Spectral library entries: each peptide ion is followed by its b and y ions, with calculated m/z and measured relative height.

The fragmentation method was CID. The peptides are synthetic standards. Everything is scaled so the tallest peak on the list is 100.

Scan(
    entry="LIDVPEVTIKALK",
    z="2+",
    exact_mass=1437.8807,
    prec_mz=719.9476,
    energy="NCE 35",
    mz=[227.175, 331.234, 342.202, 441.271, 459.329, 499.816, 538.324, 549.350, 554.834, 572.413, 590.353, 606.864, 646.895, 663.406, 667.366, 673.461, 772.529, 867.482, 901.572, 980.566, 998.624, 1097.693, 1179.698, 1212.720, 1292.782],
    h=[5, 2, 22, 8, 3, 12, 2, 10, 1, 2, 2, 12, 2, 5, 2, 4, 3, 2, 4, 4, 100, 5, 2, 15, 4],
    annotation=["b(2)+", "y(3)+", "b(3)+", "b(4)+", "y(4)+", "y(9)++", "b(5)+", "y(10)++", "b(10)++", "y(5)+", "b(11)++", "y(11)++", "b(12)++", "y(12)++", "b(6)+", "y(6)+", "y(7)+", "b(8)+", "y(8)+", "b(9)+", "y(9)+", "y(10)+", "b(11)+", "y(11)+", "b(12)+"]
)

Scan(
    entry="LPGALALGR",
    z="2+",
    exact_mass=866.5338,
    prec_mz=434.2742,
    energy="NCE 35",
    mz=[211.144, 232.140, 268.166, 339.203, 345.224, 377.732, 416.262, 452.287, 523.324, 529.346, 600.383, 636.408, 657.404, 754.457],
    h=[6, 3, 2, 9, 7, 100, 17, 5, 4, 20, 5, 1, 35, 8],
    annotation=["b(2)+", "y(2)+", "b(3)+", "b(4)+", "y(3)+", "y(8)++", "y(4)+", "b(5)+", "b(6)+", "y(5)+", "y(6)+", "b(7)+", "y(7)+", "y(8)+"]
)

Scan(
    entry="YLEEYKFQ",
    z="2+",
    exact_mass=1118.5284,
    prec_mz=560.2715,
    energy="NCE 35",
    mz=[277.155, 294.145, 406.197, 422.240, 478.740, 535.240, 585.303, 698.303, 714.346, 826.398, 843.388, 956.472, 973.467],
    h=[40, 7, 12, 16, 4, 12, 24, 5, 30, 7, 100, 3, 6],
    annotation=["b(2)+", "y(2)+", "b(3)+", "y(3)+", "y(7)++", "b(4)+", "y(4)+", "b(5)+", "y(5)+", "b(6)+", "y(6)+", "y(7)+", "b(7)+"]
)

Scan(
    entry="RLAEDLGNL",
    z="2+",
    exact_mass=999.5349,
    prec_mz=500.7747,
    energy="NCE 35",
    mz=[246.145, 270.192, 303.166, 341.230, 349.695, 378.206, 416.250, 435.227, 470.272, 531.277, 585.299, 660.320, 698.383, 731.357, 755.405, 869.448],
    h=[9, 3, 13, 10, 7, 13, 8, 100, 17, 23, 17, 3, 53, 2, 22, 46],
    annotation=["y(2)+", "b(2)+", "y(3)+", "b(3)+", "b(6)++", "b(7)++", "y(4)+", "b(8)++", "b(4)+", "y(5)+", "b(5)+", "y(6)+", "b(6)+", "y(7)+", "b(7)+", "b(8)+"]
)

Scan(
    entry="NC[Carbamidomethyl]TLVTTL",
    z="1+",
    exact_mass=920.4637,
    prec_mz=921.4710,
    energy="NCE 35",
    mz=[275.081, 334.197, 376.129, 433.266, 489.213, 546.350, 588.281, 647.397, 689.329, 790.376, 807.428],
    h=[5, 1, 5, 1, 37, 5, 100, 12, 62, 92, 5],
    annotation=["b(2)+", "y(3)+", "b(3)+", "y(4)+", "b(4)+", "y(5)+", "b(5)+", "y(6)+", "b(6)+", "b(7)+", "y(7)+"]
)

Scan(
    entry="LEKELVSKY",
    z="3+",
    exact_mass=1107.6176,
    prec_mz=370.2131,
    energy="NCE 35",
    mz=[155.592, 182.081, 186.118, 199.108, 243.134, 248.642, 250.639, 305.184, 307.181, 310.176, 356.716, 369.705, 371.229, 397.208, 433.753, 464.279, 496.277, 498.274, 500.271, 609.361, 613.356, 712.424, 738.403],
    h=[1, 30, 7, 5, 16, 15, 5, 7, 22, 9, 37, 2, 1, 90, 44, 14, 39, 100, 20, 3, 16, 1, 2],
    annotation=["y(2)++", "y(1)+", "b(3)++", "y(3)++", "b(2)+", "y(4)++", "b(4)++", "y(5)++", "b(5)++", "y(2)+", "b(6)++", "y(6)++", "b(3)+", "y(3)+", "y(7)++", "b(8)++", "y(4)+", "y(8)++", "b(4)+", "y(5)+", "b(5)+", "b(6)+", "y(6)+"]
)

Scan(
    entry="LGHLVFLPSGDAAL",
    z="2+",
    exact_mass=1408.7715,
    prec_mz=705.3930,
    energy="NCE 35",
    mz=[308.172, 421.256, 446.225, 520.324, 568.809, 604.327, 630.309, 639.846, 648.851, 667.393, 743.393, 780.477, 877.529, 890.462, 964.561, 989.530, 1021.583, 1136.610, 1207.647, 1278.684],
    h=[1, 2, 1, 14, 5, 37, 85, 100, 1, 25, 21, 89, 3, 13, 4, 2, 1, 5, 10, 2],
    annotation=["b(3)+", "b(4)+", "y(5)+", "b(5)+", "b(11)++", "b(12)++", "y(7)+", "b(13)++", "y(13)++", "b(6)+", "y(8)+", "b(7)+", "b(8)+", "y(9)+", "b(9)+", "y(10)+", "b(10)+", "b(11)+", "b(12)+", "b(13)+"]
)

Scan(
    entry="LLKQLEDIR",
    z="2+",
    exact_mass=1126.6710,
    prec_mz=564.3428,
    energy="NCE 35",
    mz=[175.119, 227.175, 242.168, 288.203, 355.270, 403.230, 451.259, 477.287, 483.329, 507.801, 532.273, 596.413, 645.357, 725.456, 773.415, 840.483, 901.510, 953.567],
    h=[4, 2, 2, 100, 3, 8, 54, 1, 13, 14, 14, 6, 22, 7, 43, 82, 17, 3],
    annotation=["y(1)+", "b(2)+", "b(4)++", "y(2)+", "b(3)+", "y(3)+", "y(7)++", "b(8)++", "b(4)+", "y(8)++", "y(4)+", "b(5)+", "y(5)+", "b(6)+", "y(6)+", "b(7)+", "y(7)+", "b(8)+"]
)

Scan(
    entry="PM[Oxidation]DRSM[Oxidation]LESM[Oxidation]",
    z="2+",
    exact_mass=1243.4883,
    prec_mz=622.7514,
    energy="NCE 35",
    mz=[245.095, 253.085, 360.122, 375.649, 382.128, 432.191, 443.194, 495.212, 496.712, 516.224, 540.228, 574.225, 603.255, 642.247, 729.279, 750.291, 863.375, 885.380, 992.418, 1000.407, 1079.450, 1147.443],
    h=[9, 68, 13, 4, 9, 13, 3, 14, 55, 16, 91, 6, 7, 3, 3, 20, 39, 13, 100, 13, 33, 4],
    annotation=["b(2)+", "y(2)+", "b(3)+", "b(6)++", "y(3)+", "b(7)++", "y(7)++", "y(4)+", "b(8)++", "b(4)+", "b(9)++", "y(9)++", "b(5)+", "y(5)+", "y(6)+", "b(6)+", "b(7)+", "y(7)+", "b(8)+", "y(8)+", "b(9)+", "y(9)+"]
)

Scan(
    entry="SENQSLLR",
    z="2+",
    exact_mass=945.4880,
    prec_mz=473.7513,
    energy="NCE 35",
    mz=[175.119, 217.082, 244.663, 288.203, 331.125, 365.714, 401.287, 430.235, 459.183, 488.319, 546.215, 616.378, 659.299, 730.421, 772.384],
    h=[15, 40, 1, 29, 5, 38, 18, 11, 13, 55, 6, 24, 6, 100, 8],
    annotation=["y(1)+", "b(2)+", "y(4)++", "y(2)+", "b(3)+", "y(6)++", "y(3)+", "y(7)++", "b(4)+", "y(4)+", "b(5)+", "y(5)+", "b(6)+", "y(6)+", "b(7)+"]
)